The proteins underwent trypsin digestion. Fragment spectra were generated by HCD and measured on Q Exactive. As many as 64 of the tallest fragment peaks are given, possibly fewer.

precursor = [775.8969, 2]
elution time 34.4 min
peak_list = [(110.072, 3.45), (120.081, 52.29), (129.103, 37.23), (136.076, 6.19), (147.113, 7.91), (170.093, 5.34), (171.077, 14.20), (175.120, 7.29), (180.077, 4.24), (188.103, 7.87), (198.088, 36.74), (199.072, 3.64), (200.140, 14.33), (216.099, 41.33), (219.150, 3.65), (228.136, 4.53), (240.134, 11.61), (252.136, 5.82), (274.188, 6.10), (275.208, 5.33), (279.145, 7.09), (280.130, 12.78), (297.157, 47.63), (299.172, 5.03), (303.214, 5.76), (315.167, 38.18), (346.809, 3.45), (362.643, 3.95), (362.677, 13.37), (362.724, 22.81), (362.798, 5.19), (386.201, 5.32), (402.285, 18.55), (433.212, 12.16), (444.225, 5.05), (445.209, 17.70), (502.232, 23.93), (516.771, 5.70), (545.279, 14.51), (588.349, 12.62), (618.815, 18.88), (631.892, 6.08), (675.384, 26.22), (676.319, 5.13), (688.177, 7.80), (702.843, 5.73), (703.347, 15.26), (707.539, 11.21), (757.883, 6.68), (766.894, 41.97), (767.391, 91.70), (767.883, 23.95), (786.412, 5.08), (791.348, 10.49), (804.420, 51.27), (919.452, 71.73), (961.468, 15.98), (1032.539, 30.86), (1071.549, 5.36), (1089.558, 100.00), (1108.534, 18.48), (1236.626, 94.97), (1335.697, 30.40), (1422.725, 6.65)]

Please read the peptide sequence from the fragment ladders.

Charge 2+ and m/z 775.8969 put the neutral mass of the precursor at 1549.779 Da.

y series, read from the C-terminus, beginning at water plus a proton (19.018):
y1 147.113: +128.095 = K
y2 303.214: +156.101 = R
y3 402.285: +99.071 = V
y? 588.349: +186.064 = a gap (could be W, or A + D, or E + G, in either order)
y? 675.384: +87.035 = S
y? 804.420: +129.036 = E
y? 919.452: +115.032 = D
y? 1032.539: +113.087 = L/I
y? 1089.558: +57.019 = G
y? 1236.626: +147.068 = F
y? 1335.697: +99.071 = V
y? 1422.725: +87.028 = S
Intact peptide (MH+) less the final y ion: 128.06 = Q

Series: b; read from: N-terminus; start: a proton (1.007):
b2 216.099: +215.092 = a gap (could be N + T, or Q + S, in either order)
b3 315.167: +99.068 = V

Sequence with mass gaps: QSVFGLDES(186.064 Da)VRK. Any L could be I.

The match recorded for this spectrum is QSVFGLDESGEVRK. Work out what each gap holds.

GE weighs 186.064, for the gap of 186.064.
Peptide mass: 1549.774 Da (calculated).

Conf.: almost certain
Ion assignments:
mz,ion
1089.558,y10
1236.626,y11
767.391,parent-17^2+
919.452,y8
120.081,F immonium
804.420,y7
297.157,b3-18
766.894,parent-18^2+
216.099,b2
315.167,b3
129.103,y1-18
198.088,b2-18
1032.539,y9
1335.697,y12
675.384,y6
502.232,b5-17
618.815,y11^2+
402.285,y3
445.209,b4-17
703.347,y13-17^2+
545.279,y10^2+
588.349,y5
433.212,FGLD internal
147.113,y1
188.103,a2
1422.725,y13
303.214,y2
702.843,b13^2+
516.771,y9^2+
1071.549,y10-18
786.412,y7-18
444.225,b4-18
199.072,b2-17